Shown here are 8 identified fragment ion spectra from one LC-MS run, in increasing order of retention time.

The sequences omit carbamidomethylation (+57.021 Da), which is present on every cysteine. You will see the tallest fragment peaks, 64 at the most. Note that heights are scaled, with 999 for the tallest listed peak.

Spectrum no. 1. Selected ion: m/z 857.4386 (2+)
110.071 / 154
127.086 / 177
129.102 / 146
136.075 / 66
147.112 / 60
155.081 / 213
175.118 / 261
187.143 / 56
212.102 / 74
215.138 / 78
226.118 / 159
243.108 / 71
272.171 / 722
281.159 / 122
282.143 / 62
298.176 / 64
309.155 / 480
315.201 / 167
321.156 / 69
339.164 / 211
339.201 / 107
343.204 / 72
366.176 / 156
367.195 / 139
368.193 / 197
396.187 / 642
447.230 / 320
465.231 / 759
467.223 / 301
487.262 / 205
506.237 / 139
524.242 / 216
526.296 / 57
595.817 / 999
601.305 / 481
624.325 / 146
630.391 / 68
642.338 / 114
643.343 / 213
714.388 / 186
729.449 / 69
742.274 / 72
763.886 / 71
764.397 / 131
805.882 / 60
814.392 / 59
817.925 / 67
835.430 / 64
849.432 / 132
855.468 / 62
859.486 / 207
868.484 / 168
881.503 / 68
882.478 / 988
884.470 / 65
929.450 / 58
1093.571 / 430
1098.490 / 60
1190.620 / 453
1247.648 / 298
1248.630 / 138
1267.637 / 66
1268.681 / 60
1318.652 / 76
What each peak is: 175.118: y1+ +R | 272.171: y2+ +P | 343.204: y3+ +A | 487.262: y5+ +GS | 601.305: y6+ +N | 714.388: y7+ +I | 882.478: y9+ +PA | 1093.571: y11+ +PN | 1190.620: y12+ +P | 595.817: y12++ | 1247.648: y13+ +G | 624.325: y13++ | 282.143: b3+ +(pyro)-QAV | 339.164: b4+ +G | 396.187: b5+ +G | 467.223: b6+ +A | 524.242: b7+ +G | 929.450: b11+ | 321.156: b4-H2O+ | 506.237: b7-H2O+ | 814.392: b10-H2O+ | 155.081: a2+ | 368.193: a5+ | 212.102: internal PN | 226.118: internal AGP | 243.108: internal GGAG | 309.155: internal PPN | 366.176: internal GPPN
Rank 1: (pyro)-QAVGGAGPPNPAINGSAPR (confidence 99%)
Modified residues: cyclisation to pyroglutamate on the N-terminus | Mass error: +1.9 ppm

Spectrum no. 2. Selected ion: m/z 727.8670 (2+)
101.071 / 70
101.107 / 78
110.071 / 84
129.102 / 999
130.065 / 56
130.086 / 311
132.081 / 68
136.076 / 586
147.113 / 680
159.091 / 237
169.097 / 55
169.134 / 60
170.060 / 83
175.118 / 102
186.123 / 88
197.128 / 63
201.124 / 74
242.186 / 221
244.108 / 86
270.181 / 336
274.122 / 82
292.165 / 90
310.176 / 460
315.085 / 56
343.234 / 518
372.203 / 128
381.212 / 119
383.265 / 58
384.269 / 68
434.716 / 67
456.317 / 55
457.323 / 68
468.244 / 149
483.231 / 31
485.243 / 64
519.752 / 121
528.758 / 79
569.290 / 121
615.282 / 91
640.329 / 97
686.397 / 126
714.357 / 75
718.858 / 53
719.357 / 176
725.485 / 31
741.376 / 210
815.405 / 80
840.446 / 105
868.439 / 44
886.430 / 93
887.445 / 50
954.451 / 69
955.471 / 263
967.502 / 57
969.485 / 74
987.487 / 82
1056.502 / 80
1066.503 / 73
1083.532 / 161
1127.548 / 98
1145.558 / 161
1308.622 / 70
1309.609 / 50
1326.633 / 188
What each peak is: 147.113: y1+ +K | 310.176: y2+ +Y | 381.212: y3+ +A | 468.244: y4+ +S | 569.290: y5+ +T | 640.329: y6+ +A | 741.376: y7+ +T | 840.446: y8+ +V | 955.471: y9+ +D | 1083.532: y10+ +Q | 1326.633: y12+ +GW | 186.123: b2+ +KG | 372.203: b3+ +W | 615.282: b5+ +QD | 714.357: b6+ +V | 815.405: b7+ +T | 987.487: b9+ +AT | 1145.558: b11+ +SA | 1308.622: b12+ +Y | 129.102: y1-H2O+ | 130.086: y1-NH3+ | 292.165: y2-H2O+ | 1066.503: y10-NH3+ | 1309.609: y12-NH3+ | 169.097: b2-NH3+ | 483.231: b4-NH3+ | 868.439: b8-H2O+ | 434.716: b8-H2O++ | 969.485: b9-H2O+ | 485.243: b9-H2O++ | 1056.502: b10-H2O+ | 528.758: b10-H2O++ | 1127.548: b11-H2O+ | 101.107: a1+ | 718.858: p-H2O++ | 719.357: p-NH3++ | 201.124: internal VT | 244.108: internal GW | 101.071: imm Q | 136.076: imm Y | 159.091: imm W
Rank 1: KGWQDVTATSAYK (confidence 99%)
Modified residues: none | Mass error: -0.5 ppm

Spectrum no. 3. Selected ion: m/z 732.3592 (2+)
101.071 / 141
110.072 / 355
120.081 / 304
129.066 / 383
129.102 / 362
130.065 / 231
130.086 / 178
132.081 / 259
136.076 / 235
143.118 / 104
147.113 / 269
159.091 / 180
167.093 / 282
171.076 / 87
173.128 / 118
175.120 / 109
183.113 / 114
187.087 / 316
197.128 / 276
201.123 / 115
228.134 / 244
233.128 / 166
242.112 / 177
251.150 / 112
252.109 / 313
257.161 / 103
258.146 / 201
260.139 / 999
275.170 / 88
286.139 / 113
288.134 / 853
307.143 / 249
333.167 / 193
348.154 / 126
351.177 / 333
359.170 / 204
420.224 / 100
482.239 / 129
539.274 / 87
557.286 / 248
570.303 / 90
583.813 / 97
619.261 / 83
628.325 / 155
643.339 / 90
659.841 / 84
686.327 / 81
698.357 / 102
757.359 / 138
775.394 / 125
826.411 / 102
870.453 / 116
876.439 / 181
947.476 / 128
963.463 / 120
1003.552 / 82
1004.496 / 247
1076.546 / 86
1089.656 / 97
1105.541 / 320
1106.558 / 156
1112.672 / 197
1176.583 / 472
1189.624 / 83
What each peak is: 147.113: y1+ +K | 307.143: y2+ +C | 420.224: y3+ +I | 557.286: y4+ +H | 628.325: y5+ +A | 775.394: y6+ +F | 876.439: y7+ +T | 947.476: y8+ +A | 1004.496: y9+ +G | 1105.541: y10+ +T | 1176.583: y11+ +A | 288.134: b2+ +TW | 359.170: b3+ +A | 129.102: y1-H2O+ | 130.086: y1-NH3+ | 539.274: y4-H2O+ | 260.139: a2+ | 101.071: internal GA-CO | 129.066: internal GA | 251.150: internal HI | 110.072: imm H | 120.081: imm F | 159.091: imm W
Rank 1: TWATGATFAHICK (confidence 99%)
Modified residues: only the fixed ones | Mass error: +0.8 ppm

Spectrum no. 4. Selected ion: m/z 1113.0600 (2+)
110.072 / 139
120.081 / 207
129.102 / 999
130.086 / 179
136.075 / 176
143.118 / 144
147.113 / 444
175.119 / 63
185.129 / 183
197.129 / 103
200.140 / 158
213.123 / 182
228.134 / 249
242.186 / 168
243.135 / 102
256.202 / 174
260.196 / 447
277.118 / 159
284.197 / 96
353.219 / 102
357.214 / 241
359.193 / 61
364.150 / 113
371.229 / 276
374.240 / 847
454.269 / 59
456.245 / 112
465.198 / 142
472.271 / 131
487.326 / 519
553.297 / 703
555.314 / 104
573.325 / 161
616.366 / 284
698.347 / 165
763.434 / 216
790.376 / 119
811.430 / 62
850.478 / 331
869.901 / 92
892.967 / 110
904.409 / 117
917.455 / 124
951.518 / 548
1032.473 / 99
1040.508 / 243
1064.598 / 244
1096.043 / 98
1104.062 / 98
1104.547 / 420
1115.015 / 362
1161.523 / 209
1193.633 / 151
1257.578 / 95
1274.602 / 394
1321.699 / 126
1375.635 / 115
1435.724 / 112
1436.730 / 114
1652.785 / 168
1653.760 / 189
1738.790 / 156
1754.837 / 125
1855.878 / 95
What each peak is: 147.113: y1+ +K | 260.196: y2+ +L | 374.240: y3+ +N | 487.326: y4+ +I | 616.366: y5+ +E | 763.434: y6+ +F | 951.518: y8+ +TS | 1064.598: y9+ +I | 1193.633: y10+ +E | 1321.699: y11+ +Q | 1652.785: y14+ +GCN | 242.186: b2+ +KI | 371.229: b3+ +E | 472.271: b4+ +T | 573.325: b5+ +T | 790.376: b7+ +GC | 904.409: b8+ +N | 1032.473: b9+ +Q | 1161.523: b10+ +E | 1274.602: b11+ +I | 1375.635: b12+ +T | 1738.790: b15+ +SFE | 869.901: b15++ | 129.102: y1-H2O+ | 130.086: y1-NH3+ | 357.214: y3-NH3+ | 1040.508: y18-NH3++ | 353.219: b3-H2O+ | 454.269: b4-H2O+ | 555.314: b5-H2O+ | 1257.578: b11-NH3+ | 1104.062: p-H2O++ | 1104.547: p-NH3++ | 200.140: internal IN-CO | 228.134: internal IN | 243.135: internal IE | 277.118: internal FE | 364.150: internal SFE | 465.198: internal TSFE | 120.081: imm F
Rank 1: KIETTGCNQEITSFEINLK (confidence 99%)
Modified residues: only the fixed ones | Mass error: +0.4 ppm

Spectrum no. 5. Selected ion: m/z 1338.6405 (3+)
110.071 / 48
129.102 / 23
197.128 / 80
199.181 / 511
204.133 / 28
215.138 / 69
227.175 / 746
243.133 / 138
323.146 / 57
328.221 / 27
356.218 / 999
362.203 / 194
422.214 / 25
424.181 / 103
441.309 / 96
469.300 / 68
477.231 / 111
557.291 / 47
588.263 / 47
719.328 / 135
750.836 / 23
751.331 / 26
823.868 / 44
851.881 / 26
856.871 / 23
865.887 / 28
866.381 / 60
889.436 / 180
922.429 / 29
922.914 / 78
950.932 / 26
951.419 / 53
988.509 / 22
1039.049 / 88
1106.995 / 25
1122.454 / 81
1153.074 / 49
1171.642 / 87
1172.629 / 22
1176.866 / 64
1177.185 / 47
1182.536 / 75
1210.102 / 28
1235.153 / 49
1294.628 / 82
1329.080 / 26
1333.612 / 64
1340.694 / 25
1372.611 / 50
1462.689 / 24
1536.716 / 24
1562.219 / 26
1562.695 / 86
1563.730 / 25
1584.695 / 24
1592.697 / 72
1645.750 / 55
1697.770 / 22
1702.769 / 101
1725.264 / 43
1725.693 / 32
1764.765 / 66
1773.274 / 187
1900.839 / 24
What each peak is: 204.133: y2+ +GK | 362.203: y4+ +GT | 477.231: y5+ +N(deam) | 719.328: y7+ +NQ | 889.436: y9+ +GI | 988.509: y10+ +V | 1333.612: y13+ +GCQ | 1645.750: y17+ | 1702.769: y18+ +G | 851.881: y18++ | 1773.274: y35++ | 227.175: b2+ +IL | 356.218: b3+ +E | 469.300: b4+ +I | 129.102: y1-H2O+ | 588.263: y6-NH3+ | 1764.765: y35-NH3++ | 199.181: a2+ | 328.221: a3+ | 441.309: a4+ | 215.138: internal LE-CO | 243.133: internal LE | 424.181: internal PGPGD | 110.071: imm H
Rank 1: ILEIPGPGDNQHFGDLHQTELGPSGAGCQVGINQN(deam)GTGK (confidence 90%)
Modified residues: deamidation on N35 | Mass error: +0.6 ppm

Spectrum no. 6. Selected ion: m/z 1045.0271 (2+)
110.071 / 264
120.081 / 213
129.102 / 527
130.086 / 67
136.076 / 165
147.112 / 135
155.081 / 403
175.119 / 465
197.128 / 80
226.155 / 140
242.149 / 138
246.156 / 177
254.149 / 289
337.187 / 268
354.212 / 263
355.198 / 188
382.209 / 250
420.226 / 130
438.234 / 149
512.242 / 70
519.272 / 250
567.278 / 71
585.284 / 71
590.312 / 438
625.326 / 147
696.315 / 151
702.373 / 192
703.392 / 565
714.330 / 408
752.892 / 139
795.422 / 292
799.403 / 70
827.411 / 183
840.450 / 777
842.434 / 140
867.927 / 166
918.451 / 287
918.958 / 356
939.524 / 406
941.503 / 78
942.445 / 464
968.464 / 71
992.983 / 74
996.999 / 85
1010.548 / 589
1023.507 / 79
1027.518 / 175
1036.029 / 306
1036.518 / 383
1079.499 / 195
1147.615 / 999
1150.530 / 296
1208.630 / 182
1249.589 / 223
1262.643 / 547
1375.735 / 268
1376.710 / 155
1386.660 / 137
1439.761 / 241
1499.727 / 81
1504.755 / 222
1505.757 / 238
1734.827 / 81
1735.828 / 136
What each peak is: 175.119: y1+ +R | 246.156: y2+ +A | 519.272: y4+ +CI | 590.312: y5+ +A | 703.392: y6+ +L | 840.450: y7+ +H | 939.524: y8+ +V | 1010.548: y9+ +A | 1147.615: y10+ +H | 1262.643: y11+ +D | 1375.735: y12+ +I | 1504.755: y13+ +E | 752.892: y13++ | 1734.827: y15+ +TE | 867.927: y15++ | 918.451: y16++ +T | 155.081: b2+ +PG | 254.149: b3+ +V | 355.198: b4+ +T | 585.284: b6+ +TE | 714.330: b7+ +E | 827.411: b8+ +I | 942.445: b9+ +D | 1079.499: b10+ +H | 1150.530: b11+ +A | 1249.589: b12+ +V | 1386.660: b13+ +H | 1499.727: b14+ +L | 337.187: b4-H2O+ | 438.234: b5-H2O+ | 567.278: b6-H2O+ | 696.315: b7-H2O+ | 226.155: a3+ | 1036.029: p-H2O++ | 1036.518: p-NH3++ | 110.071: imm H | 918.958: y16++ isotope | 1505.757: y13+ isotope | 1735.828: y15+ isotope
Rank 1: PGVTTEEIDHAVHLACIAR (confidence 99%)
Modified residues: only the fixed ones | Mass error: -1.2 ppm

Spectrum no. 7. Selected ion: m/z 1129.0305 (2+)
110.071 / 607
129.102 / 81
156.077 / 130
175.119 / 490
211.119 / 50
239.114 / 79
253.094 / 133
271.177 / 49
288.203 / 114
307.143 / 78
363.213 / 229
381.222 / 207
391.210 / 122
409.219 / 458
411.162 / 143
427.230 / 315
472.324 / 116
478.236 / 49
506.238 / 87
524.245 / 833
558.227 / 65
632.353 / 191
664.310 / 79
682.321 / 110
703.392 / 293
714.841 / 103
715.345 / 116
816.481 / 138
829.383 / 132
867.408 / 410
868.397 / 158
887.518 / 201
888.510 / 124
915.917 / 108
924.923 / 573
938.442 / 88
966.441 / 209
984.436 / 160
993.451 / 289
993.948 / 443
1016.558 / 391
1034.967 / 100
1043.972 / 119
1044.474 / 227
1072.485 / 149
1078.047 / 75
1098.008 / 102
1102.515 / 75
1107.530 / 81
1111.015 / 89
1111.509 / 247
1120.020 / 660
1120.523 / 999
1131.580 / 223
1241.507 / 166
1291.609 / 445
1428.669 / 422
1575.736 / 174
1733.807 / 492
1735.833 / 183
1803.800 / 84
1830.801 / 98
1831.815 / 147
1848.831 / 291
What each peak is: 175.119: y1+ +R | 288.203: y2+ +L | 472.324: y4+ +AL | 632.353: y5+ +C | 703.392: y6+ +A | 816.481: y7+ +L | 887.518: y8+ +A | 1016.558: y9+ +E | 1131.580: y10+ +D | 1291.609: y11+ +C | 1428.669: y12+ +H | 714.841: y12++ | 1575.736: y13+ +F | 1733.807: y15+ +GT | 867.408: y15++ | 1848.831: y16+ +N(deam) | 924.923: y16++ | 993.451: y17++ +H | 1043.972: y18++ +T | 1072.485: y19++ +G | 409.219: b4+ | 524.245: b5+ +N(deam) | 682.321: b7+ +GT | 829.383: b8+ +F | 966.441: b9+ +H | 1241.507: b11+ +CD | 271.177: y2-NH3+ | 1831.815: y16-NH3+ | 915.917: y16-H2O++ | 984.436: y17-H2O++ | 1034.967: y18-H2O++ | 391.210: b4-H2O+ | 506.238: b5-H2O+ | 664.310: b7-H2O+ | 381.222: a4+ | 938.442: a9+ | 1120.020: p-H2O++ | 1120.523: p-NH3++ | 211.119: internal TH-CO | 239.114: internal TH | 253.094: internal HN(deam) | 411.162: internal GTHN(deam) | 110.071: imm H | 715.345: y12++ isotope | 993.948: y17++ isotope | 1044.474: y18++ isotope
Rank 1: IGTHN(deam)GTFHCDEALACALLR (confidence 99%)
Modified residues: deamidation on N5 | Mass error: +2.2 ppm

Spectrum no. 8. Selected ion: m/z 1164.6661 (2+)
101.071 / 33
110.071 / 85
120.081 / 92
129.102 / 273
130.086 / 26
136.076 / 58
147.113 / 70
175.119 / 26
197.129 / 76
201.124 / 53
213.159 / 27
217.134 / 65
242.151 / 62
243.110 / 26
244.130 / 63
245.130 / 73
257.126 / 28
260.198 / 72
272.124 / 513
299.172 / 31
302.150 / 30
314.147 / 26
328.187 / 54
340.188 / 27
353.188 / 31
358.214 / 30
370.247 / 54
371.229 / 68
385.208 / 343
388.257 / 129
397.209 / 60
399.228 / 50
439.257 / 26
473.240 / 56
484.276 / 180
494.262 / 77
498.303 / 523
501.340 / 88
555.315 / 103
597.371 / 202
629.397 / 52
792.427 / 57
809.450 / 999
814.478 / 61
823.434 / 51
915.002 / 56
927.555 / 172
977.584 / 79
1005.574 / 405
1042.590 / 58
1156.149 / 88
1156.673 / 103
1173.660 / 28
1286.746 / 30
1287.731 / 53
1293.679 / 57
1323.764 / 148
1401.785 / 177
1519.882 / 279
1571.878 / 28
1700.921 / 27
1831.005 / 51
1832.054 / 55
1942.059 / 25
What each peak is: 147.113: y1+ +K | 260.198: y2+ +L | 388.257: y3+ +Q | 501.340: y4+ +L | 629.397: y5+ +Q | 814.478: y7+ +GQ | 927.555: y8+ +L | 1042.590: y9+ +D | 1323.764: y12+ +PAL | 1519.882: y14+ +PV | 498.303: b4+ | 597.371: b5+ +V | 809.450: b7+ +PD | 1005.574: b9+ +PV | 1173.660: b11+ +PA | 1286.746: b12+ +L | 1401.785: b13+ +D | 1571.878: b15+ +LG | 129.102: y1-H2O+ | 130.086: y1-NH3+ | 370.247: y3-H2O+ | 371.229: y3-NH3+ | 792.427: b7-NH3+ | 977.584: a9+ | 1156.149: p-NH3++ | 197.129: internal VP | 242.151: internal QL | 257.126: internal QQ | 299.172: internal LGQ | 314.147: internal GQQ | 328.187: internal IDV | 397.209: internal PALD | 101.071: imm Q
Rank 1: RLIDVPDPVPALDLGQQLQLK (confidence 99%)
Modified residues: none | Mass error: -1.6 ppm

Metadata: The sample derives from Homo sapiens. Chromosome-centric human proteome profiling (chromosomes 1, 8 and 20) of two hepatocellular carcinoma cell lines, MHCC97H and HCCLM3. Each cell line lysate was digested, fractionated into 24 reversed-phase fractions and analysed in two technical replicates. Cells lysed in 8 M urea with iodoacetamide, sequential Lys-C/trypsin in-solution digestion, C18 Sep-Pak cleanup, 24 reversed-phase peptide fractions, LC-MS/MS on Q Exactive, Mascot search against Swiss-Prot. Sample conditions: run type: fraction series; strain: MHCC97H; material: cells; health: hepatocellular carcinoma; method: Q Exactive, data-dependent LC-MS/MS. The fragments were produced by HCD.